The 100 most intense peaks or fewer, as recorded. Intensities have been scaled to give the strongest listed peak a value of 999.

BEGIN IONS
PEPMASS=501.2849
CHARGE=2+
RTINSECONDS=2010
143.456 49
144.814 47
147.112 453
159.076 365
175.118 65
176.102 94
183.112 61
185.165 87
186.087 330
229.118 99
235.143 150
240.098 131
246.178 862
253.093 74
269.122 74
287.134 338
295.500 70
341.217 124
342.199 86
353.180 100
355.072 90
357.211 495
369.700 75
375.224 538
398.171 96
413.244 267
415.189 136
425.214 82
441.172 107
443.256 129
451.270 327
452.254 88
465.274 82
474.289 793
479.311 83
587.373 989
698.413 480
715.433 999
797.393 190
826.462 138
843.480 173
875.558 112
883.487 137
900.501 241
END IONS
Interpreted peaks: 147.112: y1, 246.178: y2, 375.224: y3, 474.289: y4, 587.373: y5, 715.433: y6, 843.480: y7, 900.501: y8, 159.076: b2, 287.134: b3, 415.189: b4, 357.211: y3-18, 698.413: y6-17, 826.462: y7-17, 413.244: y7-18^2, 883.487: y8-17, 269.122: b3-18, 398.171: b4-17, 186.087: int. GQ, 229.118: int. VE, 341.217: int. QLV, 342.199: int. LVE
Proposed peptide: TGQQLVEVK (prob. 0.99)
Modified residues: none | Chemical formula: C43H76N12O15 | Calculated mass: 1000.5553 Da | Precursor error: -0.1 ppm | Intensity explained: 78% | Bond coverage: 8 of 8 | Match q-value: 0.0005

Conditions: Sample from Arabidopsis thaliana. Proteins were proteolysed with trypsin.